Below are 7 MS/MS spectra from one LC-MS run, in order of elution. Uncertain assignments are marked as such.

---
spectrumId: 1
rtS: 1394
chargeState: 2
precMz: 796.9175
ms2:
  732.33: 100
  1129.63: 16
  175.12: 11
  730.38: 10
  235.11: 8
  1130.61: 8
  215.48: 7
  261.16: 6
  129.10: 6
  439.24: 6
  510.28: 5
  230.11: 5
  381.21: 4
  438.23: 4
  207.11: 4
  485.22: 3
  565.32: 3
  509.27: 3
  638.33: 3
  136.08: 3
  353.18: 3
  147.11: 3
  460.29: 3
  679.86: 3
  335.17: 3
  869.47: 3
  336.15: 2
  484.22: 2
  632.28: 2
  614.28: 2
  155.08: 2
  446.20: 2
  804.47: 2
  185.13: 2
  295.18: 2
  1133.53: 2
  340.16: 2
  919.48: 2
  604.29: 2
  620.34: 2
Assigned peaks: 147.11 y1 +K; 261.16 y2 +N; 460.29 y4 +AK; 804.47 y7 +KTD; 919.48 y8 +D; 1129.63 y10 +PL; 565.32 y10++; 679.86 y12++ +TQ; 235.11 b2 +YA; 336.15 b3 +T; 1133.53 b10; 129.10 y1-H2O; 620.34 y11-H2O++; 446.20 b4-H2O; 207.11 a2; 136.08 imm Y
Ranking:
* YATQPLDKTDAKNK (very high)
Calculated monoisotopic mass: 1591.8206 Da
Mass error: -0.1 ppm
Protein's organism: Mus musculus
Measured neutral mass: 1591.820 Da
Order not fixed by the main ion series: Y1-A2, P5-L6, K8-D10, A11-K12

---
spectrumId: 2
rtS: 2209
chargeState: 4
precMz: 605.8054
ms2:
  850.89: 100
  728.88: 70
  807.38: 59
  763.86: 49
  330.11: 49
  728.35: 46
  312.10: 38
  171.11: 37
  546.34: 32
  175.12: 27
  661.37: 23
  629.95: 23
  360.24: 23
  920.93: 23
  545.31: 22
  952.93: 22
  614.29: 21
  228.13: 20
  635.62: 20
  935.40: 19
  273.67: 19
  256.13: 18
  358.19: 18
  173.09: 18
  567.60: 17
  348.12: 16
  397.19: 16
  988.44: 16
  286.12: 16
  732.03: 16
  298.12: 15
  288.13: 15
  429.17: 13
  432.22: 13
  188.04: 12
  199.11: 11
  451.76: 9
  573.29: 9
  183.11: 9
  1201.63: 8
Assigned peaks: 175.12 y1 +R; 432.22 y3 +QE; 545.31 y4 +I; 451.76 y7++ +TQK; 228.13 b2 +IN
Ranking:
* INKDMGTMRQDIDTQKIQER (high)
Calculated monoisotopic mass: 2419.1948 Da
Mass error: -0.9 ppm
Protein's organism: Mus musculus
Measured neutral mass: 2419.192 Da
Order not fixed by the main ion series: I1-N2, K3-D13, T14-K16, Q18-E19

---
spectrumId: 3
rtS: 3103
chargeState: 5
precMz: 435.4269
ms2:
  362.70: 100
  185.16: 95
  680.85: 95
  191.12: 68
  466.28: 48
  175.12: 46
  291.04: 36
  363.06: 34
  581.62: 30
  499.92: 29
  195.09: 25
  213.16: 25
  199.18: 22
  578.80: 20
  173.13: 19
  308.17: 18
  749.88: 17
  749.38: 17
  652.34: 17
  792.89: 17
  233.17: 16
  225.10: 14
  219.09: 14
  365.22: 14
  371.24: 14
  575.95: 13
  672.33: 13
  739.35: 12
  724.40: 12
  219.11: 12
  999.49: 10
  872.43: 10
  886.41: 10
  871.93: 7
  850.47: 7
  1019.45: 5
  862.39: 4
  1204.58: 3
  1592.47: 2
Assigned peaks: 175.12 y1 +R; 724.40 y5; 362.70 y5++; 578.80 y9++; 652.34 y10++ +F; 680.85 y11++ +G; 749.38 y12++ +H; 499.92 y12+++; 792.89 y13++ +S; 871.93 y15++ +GT; 581.62 y15+++; 213.16 b2 +LV; 672.33 y11-NH3++; 185.16 a2; 191.12 int(AF-CO); 195.09 int(HG); 219.11 int(AF); 225.10 int(SH); 749.88 y12++ isotope; 872.43 y15++ isotope
Ranking:
* LVAFGTSHGFGLFDHQQRR (very high)
Calculated monoisotopic mass: 2172.0977 Da
Mass error: +0.2 ppm
Protein's organism: Mus musculus
Measured neutral mass: 2172.098 Da
Order not fixed by the main ion series: L1-V2, A3-F4, G5-T6, G11-D14, H15-R18
Apparently also in the isolation window: IGHIFWENYK [z=3] - 308.17 b3; 739.35 y5; 886.41 y6; 999.49 y7

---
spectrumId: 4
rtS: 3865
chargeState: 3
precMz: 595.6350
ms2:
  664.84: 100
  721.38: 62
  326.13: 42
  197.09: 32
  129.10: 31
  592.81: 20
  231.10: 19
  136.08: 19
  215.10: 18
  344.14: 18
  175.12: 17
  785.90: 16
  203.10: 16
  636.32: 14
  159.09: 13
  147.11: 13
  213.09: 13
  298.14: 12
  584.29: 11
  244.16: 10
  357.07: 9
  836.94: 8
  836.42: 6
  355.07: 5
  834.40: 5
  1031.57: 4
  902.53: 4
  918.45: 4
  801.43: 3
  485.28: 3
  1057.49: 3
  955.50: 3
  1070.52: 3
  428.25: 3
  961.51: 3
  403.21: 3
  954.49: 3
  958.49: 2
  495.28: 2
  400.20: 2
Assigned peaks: 175.12 y1 +R; 403.21 y3 +MP; 834.40 y6 +FFH; 592.81 y9++ +PPR; 636.32 y10++ +S; 664.84 y11++ +G; 721.38 y12++ +I; 785.90 y13++ +E; 836.42 y14++ +T; 215.10 b2 +(ac)-AT; 344.14 b3 +E; 1070.52 y8-NH3; 584.29 y9-NH3++; 197.09 b2-H2O; 326.13 b3-H2O; 203.10 int(TE-CO); 213.09 int(TE-H2O); 231.10 int(TE)
Ranking:
* (ac)-ATEIGSPPRFFHMPR (very high)
Calculated monoisotopic mass: 1783.8828 Da
Mass error: +0.2 ppm
Protein's organism: Mus musculus
Measured neutral mass: 1783.883 Da
Order not fixed by the main ion series: P7-R9, F10-H12, M13-P14

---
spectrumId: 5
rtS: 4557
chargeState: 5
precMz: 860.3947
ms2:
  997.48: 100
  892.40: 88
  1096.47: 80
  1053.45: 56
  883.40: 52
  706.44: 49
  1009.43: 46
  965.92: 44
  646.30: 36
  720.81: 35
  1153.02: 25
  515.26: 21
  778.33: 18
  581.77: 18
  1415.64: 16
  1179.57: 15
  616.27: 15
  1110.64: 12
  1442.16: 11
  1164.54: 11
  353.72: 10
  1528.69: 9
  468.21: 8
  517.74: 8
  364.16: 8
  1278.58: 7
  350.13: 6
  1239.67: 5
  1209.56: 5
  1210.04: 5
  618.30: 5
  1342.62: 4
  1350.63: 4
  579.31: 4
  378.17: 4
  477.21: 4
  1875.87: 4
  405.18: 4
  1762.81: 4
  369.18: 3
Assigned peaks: 616.27 y4; 581.77 y8++; 720.81 y10++ +YD; 778.33 y11++ +D; 965.92 y14++ +FDL; 1009.43 y15++ +S; 1096.47 y17++ +SS; 1153.02 y18++ +L; 1209.56 y19++ +L; 1442.16 y24++; 515.26 b5; 646.30 b6 +M; 405.18 b7++ +Y; 477.21 b9++ +GS; 1278.58 b12 +VPE; 1415.64 b13 +H; 892.40 b17++; 997.48 b19++ +PL; 468.21 b9-H2O++; 517.74 b10-H2O++; 883.40 b17-H2O++; 618.30 a6; 350.13 int(SFD); 364.16 int(PEH); 369.18 int(PSPS); 579.31 int(PSPSPL)
Ranking:
* RSAAEMYGSVPEHPSPSPLLSSSFDLDYDFQRDYYDR (high)
Calculated monoisotopic mass: 4296.9335 Da
Mass error: +0.8 ppm
Protein's organism: Mus musculus
Measured neutral mass: 4296.937 Da
Order not fixed by the main ion series: R1-E5, G8-S9, V10-E12, P14-S17, F24-L26, Y28-D29, F30-D33, Y34-R37

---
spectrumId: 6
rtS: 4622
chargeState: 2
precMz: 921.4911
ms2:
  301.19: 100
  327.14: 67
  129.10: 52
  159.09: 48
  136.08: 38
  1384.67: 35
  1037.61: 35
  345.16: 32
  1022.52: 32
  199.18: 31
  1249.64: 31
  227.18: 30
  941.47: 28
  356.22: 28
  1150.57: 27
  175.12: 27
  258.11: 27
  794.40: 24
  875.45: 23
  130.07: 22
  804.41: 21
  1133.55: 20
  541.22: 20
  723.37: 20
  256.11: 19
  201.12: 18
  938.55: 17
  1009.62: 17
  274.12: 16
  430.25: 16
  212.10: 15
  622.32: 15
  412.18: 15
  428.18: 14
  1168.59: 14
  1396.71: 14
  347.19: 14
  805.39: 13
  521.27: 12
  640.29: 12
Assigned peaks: 227.18 b2 +LL; 356.22 b3 +E; 938.55 b8; 1037.61 b9 +V; 199.18 a2
Ranking:
* LLELQNARVPNAEEVF (high)
Calculated monoisotopic mass: 1840.9683 Da
Mass error: -0.4 ppm
Protein's organism: Mus musculus
Measured neutral mass: 1840.968 Da
Order not fixed by the main ion series: L4-R8, P10-F16
Apparently also in the isolation window: STGEAFVQFASQEIAEK [z=2] - 347.19 y3; 804.41 y7; 875.45 y8; 1022.52 y9; 1150.57 y10; 1249.64 y11; 1396.71 y12

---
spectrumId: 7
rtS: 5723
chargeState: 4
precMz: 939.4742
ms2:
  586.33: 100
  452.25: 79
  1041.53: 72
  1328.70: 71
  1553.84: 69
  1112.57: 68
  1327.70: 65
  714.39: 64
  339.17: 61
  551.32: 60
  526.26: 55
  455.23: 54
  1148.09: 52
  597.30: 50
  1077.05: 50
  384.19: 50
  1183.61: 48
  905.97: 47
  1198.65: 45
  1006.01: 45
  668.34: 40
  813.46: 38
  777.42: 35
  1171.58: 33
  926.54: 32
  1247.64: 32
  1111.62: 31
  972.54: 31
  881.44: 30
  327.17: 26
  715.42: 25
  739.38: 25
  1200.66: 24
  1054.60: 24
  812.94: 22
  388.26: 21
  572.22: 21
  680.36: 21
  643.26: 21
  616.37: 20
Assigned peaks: 388.26 y3 +LQK; 616.37 y5 +EV; 972.54 y8 +EQV; 1200.66 y10 +DL; 1328.70 y12 +GA; 714.39 y13++ +V; 1183.61 y10-NH3
Ranking:
* EANELQQWITEKEAALTNEEVGADLEQVEVLQK (low)
Measured neutral mass: 3753.868 Da

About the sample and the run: The sample is from Mus musculus. Conditions of this sample: material: nuclear extract; extract: GFP-trap immunoprecipitate. enzyme=trypsin. Acquisition details: instrument Q Exactive HF-X, fragmentation HCD.